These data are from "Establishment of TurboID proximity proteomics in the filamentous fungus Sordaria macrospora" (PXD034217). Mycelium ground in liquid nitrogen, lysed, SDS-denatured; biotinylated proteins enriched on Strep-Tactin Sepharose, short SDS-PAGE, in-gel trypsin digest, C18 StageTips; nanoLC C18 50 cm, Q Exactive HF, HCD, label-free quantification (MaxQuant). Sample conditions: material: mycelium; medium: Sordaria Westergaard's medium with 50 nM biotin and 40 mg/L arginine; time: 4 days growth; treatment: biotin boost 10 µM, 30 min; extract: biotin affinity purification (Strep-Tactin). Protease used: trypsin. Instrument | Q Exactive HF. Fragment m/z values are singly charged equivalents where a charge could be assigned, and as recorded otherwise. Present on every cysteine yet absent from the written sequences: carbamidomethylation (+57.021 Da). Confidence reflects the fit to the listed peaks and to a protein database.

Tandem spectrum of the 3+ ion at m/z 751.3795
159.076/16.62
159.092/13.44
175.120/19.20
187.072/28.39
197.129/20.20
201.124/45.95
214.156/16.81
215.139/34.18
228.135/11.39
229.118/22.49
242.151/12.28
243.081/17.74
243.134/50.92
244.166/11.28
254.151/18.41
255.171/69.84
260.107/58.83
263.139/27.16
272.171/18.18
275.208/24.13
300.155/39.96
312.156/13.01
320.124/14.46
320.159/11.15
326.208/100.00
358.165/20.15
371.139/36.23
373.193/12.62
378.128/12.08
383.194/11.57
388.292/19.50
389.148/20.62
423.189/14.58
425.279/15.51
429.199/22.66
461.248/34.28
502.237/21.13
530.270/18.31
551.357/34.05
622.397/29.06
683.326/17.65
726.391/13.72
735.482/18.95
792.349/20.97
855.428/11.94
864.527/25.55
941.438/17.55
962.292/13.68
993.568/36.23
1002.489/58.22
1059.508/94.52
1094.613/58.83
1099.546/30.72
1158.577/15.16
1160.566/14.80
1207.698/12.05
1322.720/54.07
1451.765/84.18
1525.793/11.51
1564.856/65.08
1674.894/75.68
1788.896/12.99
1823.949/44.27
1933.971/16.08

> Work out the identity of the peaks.
1451.77 (y12), 1674.89 (y14-18), 1564.86 (y13), 1094.61 (y9), 1322.72 (y11), 1823.95 (y15), 300.16 (b3), 371.14 (internal EMQ-18), 993.57 (y8), 551.36 (y4), 622.40 (y5), 187.07 (b2), 864.53 (y7), 275.21 (y2), 429.20 (b4), 502.24 (internal LEMQ), 389.15 (internal EMQ), 358.17 (internal DLE), 388.29 (y3), 735.48 (y6), 159.08 (a2), 726.39 (y12^2), 373.19 (internal MQI), 1207.70 (y10)

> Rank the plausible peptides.
ADLEMQIES[Formyl]LTEELAYLKK - 90%

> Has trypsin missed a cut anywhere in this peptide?
1, namely after K18.

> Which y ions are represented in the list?
y2, y3, y4, y5, y6, y7, y8, y9, y10, y11, y12, y13 and y15.